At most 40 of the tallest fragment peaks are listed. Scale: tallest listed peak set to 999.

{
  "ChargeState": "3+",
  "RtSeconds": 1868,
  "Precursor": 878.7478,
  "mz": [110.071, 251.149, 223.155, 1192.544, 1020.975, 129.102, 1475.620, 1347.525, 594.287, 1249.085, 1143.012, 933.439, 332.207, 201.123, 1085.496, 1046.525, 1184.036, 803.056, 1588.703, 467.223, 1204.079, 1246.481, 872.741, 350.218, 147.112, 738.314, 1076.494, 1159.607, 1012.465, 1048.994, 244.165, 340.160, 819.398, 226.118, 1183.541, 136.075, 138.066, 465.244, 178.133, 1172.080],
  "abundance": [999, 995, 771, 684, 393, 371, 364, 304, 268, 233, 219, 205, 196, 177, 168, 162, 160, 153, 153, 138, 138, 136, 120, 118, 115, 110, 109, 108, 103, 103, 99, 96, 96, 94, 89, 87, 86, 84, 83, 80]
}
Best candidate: HLVFNKTAFWEQKC[+119.0041]SVSSEM[+15.9949]K
Assignment confidence: 25%
Also possible: HLVFNKTAFW[+15.9949]EQKC[+119.0041]SVSSEMK [10%]
Localization is not certain.
Fragment annotation for the leading candidate:
110.07  immonium H
129.10  y1-H2O+
147.11  y1+
223.16  a2+
251.15  b2+
332.21  b3-H2O+
350.22  b3+
872.74  prec-H2O+++
1012.47  y16++
1143.01  y18++
1183.54  y19-H2O++
1184.04  y19-NH3++
1192.54  y19++
1249.09  y20++

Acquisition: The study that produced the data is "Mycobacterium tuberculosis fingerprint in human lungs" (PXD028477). The study covers Homo sapiens and Mycobacterium tuberculosis H37Rv. Sample conditions: material: exhaled breath condensate; extract: total protein, trypsin digest. The digesting enzyme was trypsin. MS used: Q Exactive HF-X.